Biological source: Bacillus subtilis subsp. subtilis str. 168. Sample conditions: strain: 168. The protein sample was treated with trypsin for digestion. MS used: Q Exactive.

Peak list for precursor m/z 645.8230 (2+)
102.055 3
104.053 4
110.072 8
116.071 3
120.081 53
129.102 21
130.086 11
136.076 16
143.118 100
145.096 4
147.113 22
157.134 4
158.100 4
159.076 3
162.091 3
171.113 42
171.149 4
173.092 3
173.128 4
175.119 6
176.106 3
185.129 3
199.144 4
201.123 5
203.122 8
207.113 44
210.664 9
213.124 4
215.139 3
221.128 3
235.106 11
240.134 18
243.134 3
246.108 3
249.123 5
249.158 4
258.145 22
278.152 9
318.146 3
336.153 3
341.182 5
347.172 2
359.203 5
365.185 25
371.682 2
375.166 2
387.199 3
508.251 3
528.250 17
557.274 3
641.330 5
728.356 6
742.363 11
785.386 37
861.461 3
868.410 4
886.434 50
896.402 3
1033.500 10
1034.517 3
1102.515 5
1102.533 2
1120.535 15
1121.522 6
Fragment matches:
mz,ion
104.053,imm(M)
120.081,imm(F)
129.102,y1-H2O
130.086,y1-NH3
136.076,imm(Y)
143.118,a2
147.113,y1
159.076,internal-TG
171.113,b2
173.128,internal-LS-CO
201.123,internal-LS
207.113,internal-SF-CO
221.128,internal-FT-CO
235.106,internal-SF
240.134,b3-H2O
246.108,internal-TGS
249.123,internal-FT
258.145,b3
278.152,y2
318.146,internal-SFT-H2O
336.153,internal-SFT
347.172,y3-H2O
365.185,y3
387.199,b4-H2O
508.251,y9-H2O^2
528.250,y4
641.330,y5
785.386,y7
886.434,y8
1033.500,y9
1102.515,y10-H2O
1120.535,y10
Peptide matches: {"GLSFTGSLYSMK": 0.99}
Chemical formula: C58H91N13O18S
Theoretical neutral mass: 1289.6326 Da
Share of listed intensity explained: 81%
Bond coverage: 9 of 11
Source protein: Nicotinate phosphoribosyltransferase (pncB, O32090)
Location: 93-104
Species: Bacillus subtilis
Neutral mass: 1289.631 Da